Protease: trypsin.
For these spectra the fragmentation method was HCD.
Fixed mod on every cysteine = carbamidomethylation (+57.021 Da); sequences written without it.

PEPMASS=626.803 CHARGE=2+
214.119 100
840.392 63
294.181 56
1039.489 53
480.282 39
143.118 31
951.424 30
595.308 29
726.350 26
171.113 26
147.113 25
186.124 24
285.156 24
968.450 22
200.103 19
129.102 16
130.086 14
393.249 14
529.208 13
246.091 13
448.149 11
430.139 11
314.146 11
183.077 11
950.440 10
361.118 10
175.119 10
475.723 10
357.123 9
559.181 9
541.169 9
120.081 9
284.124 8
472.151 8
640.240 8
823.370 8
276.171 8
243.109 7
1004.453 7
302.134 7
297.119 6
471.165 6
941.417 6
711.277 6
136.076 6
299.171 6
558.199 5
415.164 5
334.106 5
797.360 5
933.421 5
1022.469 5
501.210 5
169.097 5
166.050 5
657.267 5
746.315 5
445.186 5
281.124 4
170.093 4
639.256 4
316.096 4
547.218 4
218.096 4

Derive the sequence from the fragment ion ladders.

Taking the precursor at m/z 626.803 with its charge of 2+, we get a neutral mass of 1251.591 Da.

y ladder (C-terminus first), start = water + proton (19.018):
y1 147.113: +128.095 = K
y2 294.181: +147.068 = F
y3 393.249: +99.068 = V
y4 480.282: +87.033 = S
y5 595.308: +115.026 = D
y6 726.350: +131.042 = M
y7 840.392: +114.042 = N
y8 968.450: +128.058 = Q
y9 1039.489: +71.039 = A
From the last y ion up to MH+: 213.11 = a gap, perhaps G + R, or N + V

With a proton (1.007) as the starting point, the b ladder from the N-terminus reads:
b2 214.119: +213.112 = a gap, perhaps G + R, or N + V
b3 285.156: +71.037 = A

So far the sequence reads [213.112]AQNMDSVFK, with masses in place of the unread parts.

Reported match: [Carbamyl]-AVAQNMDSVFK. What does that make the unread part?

[Carbamyl]-AV weighs 213.111, for the gap of 213.112.
The peptide's calculated mass is 1251.592 Da.

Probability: 99%
Ion assignments: 147.11 [y1] | 294.18 [y2] | 393.25 [y3] | 480.28 [y4] | 595.31 [y5] | 726.35 [y6] | 840.39 [y7] | 968.45 [y8] | 1039.49 [y9] | 214.12 [b2] | 285.16 [b3] | 129.10 [y1-H2O] | 130.09 [y1-NH3] | 276.17 [y2-H2O] | 823.37 [y7-NH3] | 950.44 [y8-H2O] | 951.42 [y8-NH3] | 475.72 [y8-H2O^2+] | 1022.47 [y9-NH3] | 941.42 [b9-H2O] | 186.12 [a2] | 143.12 [int VA-CO] | 171.11 [int VA] | 200.10 [int AQ] | 218.10 [int NM-CO] | 243.11 [int QN] | 246.09 [int NM] | 284.12 [int DSV-H2O] | 299.17 [int VAQ] | 302.13 [int DSV] | 314.15 [int AQN] | 316.10 [int MDS-H2O] | 334.11 [int MDS] | 361.12 [int NMD] | 445.19 [int AQNM] | 448.15 [int NMDS] | 120.08 [imm(F)]